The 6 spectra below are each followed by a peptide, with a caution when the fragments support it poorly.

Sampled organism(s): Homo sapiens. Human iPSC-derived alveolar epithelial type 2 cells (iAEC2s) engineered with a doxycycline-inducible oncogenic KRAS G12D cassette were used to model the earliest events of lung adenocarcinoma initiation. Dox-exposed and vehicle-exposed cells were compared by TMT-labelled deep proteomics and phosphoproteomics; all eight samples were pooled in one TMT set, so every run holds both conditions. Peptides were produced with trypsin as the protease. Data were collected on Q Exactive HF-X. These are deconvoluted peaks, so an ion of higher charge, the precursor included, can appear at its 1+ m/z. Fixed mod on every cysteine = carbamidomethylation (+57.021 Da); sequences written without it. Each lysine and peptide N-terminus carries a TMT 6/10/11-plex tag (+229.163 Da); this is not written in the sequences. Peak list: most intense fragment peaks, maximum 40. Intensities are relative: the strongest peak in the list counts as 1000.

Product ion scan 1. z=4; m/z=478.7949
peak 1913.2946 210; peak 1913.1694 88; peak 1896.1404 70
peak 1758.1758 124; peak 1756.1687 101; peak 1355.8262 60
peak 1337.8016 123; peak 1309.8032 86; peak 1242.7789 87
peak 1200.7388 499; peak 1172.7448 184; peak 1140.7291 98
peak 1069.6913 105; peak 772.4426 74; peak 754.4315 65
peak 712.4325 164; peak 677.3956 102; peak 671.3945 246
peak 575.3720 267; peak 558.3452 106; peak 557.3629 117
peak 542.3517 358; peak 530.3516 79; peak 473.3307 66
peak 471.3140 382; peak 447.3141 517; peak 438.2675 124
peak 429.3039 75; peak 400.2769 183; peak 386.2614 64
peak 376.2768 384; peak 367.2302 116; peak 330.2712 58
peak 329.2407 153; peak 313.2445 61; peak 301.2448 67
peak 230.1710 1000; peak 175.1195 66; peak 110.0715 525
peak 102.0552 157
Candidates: {"VAAAETAKHQAK": "99%"}
Chemical formula: C76[13C]12H149N20[15N]3O23
Precursor error: -0.3 ppm
Order not shown by the fragments: none
Fragment annotation:
230.1710: whole tag
110.0715: H immonium
447.3141: y2
1200.7388: b8
376.2768: y1
471.3140: b3
542.3517: b4
575.3720: y3
671.3945: b5
1172.7448: a8
400.2769: b2
712.4325: y4
102.0552: E immonium
329.2407: b1
1337.8016: b9
557.3629: y3-H2O
558.3452: y3-NH3
1069.6913: y5
677.3956: y8-NH3(2+)
1140.7291: y6
1309.8032: a9
530.3516: int TAK
429.3039: y2-H2O
772.4426: b6
301.2448: a1
754.4315: b6-H2O

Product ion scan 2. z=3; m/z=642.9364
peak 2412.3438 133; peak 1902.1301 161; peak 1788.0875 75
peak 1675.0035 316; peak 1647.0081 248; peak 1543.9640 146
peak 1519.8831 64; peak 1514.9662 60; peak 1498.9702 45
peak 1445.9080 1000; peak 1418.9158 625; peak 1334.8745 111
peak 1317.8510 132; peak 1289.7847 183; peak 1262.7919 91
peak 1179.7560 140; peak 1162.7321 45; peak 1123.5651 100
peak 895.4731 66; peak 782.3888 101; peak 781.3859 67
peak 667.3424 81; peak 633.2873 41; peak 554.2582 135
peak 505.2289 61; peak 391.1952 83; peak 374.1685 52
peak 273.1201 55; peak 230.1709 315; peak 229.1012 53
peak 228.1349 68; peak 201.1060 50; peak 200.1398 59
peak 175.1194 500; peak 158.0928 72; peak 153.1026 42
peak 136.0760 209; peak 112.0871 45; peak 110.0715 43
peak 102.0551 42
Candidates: {"CDQCEENYFYNR": "90%"}
Chemical formula: C78[13C]4H116N21[15N]O28S2
Precursor error: -0.1 ppm
Order not shown by the fragments: C1-D2, C4-N11
Fragment annotation:
175.1194: y1
230.1709: whole tag
136.0760: Y immonium
158.0928: y1-NH3
505.2289: b2
112.0871: R-NH3 immonium
102.0551: E immonium
633.2873: b3

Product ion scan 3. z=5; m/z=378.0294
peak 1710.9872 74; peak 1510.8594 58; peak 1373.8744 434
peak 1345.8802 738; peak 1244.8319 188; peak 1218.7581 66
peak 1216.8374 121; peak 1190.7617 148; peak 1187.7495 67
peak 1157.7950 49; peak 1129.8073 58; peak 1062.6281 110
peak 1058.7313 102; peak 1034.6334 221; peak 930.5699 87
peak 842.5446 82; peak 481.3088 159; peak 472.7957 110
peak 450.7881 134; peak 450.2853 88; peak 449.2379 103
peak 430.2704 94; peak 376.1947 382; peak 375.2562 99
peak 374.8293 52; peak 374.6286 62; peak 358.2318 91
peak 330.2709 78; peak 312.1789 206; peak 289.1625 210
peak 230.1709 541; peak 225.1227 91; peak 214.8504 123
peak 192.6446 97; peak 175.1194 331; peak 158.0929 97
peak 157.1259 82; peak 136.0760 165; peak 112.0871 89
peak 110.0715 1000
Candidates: {"GGKKVSEHSGGR": "99%"}
Chemical formula: C72[13C]12H143N22[15N]3O23
Precursor error: +0.2 ppm
Order not shown by the fragments: G1-K4
Fragment annotation:
110.0715: H immonium
1345.8802: a7
230.1709: whole tag
1373.8744: b7
376.1947: y4
175.1194: y1
289.1625: y3
1244.8319: b6
1216.8374: a6
1058.7313: b4
158.0929: y1-NH3
112.0871: R-NH3 immonium
374.6286: prec-NH3(5+)
1129.8073: a5
374.8293: prec-NH3(5+) 13C
1157.7950: b5

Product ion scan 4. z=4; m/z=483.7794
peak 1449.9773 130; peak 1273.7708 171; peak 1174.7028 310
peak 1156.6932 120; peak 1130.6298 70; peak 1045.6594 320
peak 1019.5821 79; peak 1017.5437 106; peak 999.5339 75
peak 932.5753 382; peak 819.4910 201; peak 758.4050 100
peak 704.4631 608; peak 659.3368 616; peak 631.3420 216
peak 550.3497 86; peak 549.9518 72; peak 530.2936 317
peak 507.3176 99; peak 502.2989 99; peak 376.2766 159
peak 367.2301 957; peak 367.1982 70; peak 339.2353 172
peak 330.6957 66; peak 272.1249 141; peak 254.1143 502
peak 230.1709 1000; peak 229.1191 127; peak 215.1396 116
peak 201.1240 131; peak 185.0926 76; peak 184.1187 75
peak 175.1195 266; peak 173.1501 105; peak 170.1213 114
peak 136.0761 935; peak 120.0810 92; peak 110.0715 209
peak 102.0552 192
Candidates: {"HYEVEILDAKTR": "99%"}
Chemical formula: C81[13C]8H144N20[15N]2O25
Precursor error: +0.1 ppm
Order not shown by the fragments: A9-T11
Fragment annotation:
230.1709: whole tag
367.2301: b1
136.0761: Y immonium
659.3368: b3
704.4631: y4
932.5753: y6
1045.6594: y7
530.2936: b2
1174.7028: y8
175.1195: y1
631.3420: a3
110.0715: H immonium
819.4910: y5
102.0552: E immonium
339.2353: a1
1273.7708: y9
201.1240: int EV-CO
229.1191: int EV
1156.6932: y8-H2O
758.4050: b4
502.2989: a2
184.1187: b1(2+)

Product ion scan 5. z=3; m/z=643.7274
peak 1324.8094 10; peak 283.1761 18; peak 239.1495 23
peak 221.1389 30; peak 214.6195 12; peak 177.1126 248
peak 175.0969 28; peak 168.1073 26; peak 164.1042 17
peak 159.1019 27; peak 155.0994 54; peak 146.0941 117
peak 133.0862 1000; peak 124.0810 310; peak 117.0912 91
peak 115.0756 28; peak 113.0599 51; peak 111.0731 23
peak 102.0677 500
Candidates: {"SFHILAIATKDVR": "60%"}
Fragment annotation: none

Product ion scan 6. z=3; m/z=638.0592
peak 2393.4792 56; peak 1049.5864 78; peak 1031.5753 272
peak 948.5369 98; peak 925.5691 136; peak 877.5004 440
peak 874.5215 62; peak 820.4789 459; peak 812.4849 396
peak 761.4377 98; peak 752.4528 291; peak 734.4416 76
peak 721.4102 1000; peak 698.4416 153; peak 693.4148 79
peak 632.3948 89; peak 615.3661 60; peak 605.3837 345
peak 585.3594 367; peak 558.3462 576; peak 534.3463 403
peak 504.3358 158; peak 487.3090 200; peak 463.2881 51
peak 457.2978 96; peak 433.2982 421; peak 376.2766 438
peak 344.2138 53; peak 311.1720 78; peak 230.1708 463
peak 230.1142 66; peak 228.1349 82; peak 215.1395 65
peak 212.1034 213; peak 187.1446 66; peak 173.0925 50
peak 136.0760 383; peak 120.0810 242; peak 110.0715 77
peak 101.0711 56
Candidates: {"NLQLNLLLEQQK": "99%"}
Chemical formula: C80[13C]8H152N20[15N]2O24
Precursor error: -0.1 ppm
Order not shown by the fragments: none
Fragment annotation:
230.1708: whole tag
376.2766: y1
812.4849: b5
585.3594: b3
487.3090: y2-NH3
504.3358: y2
698.4416: b4
925.5691: b6
761.4377: y4
457.2978: b2
632.3948: y3
874.5215: y5
615.3661: y3-NH3
101.0711: Q immonium
344.2138: b1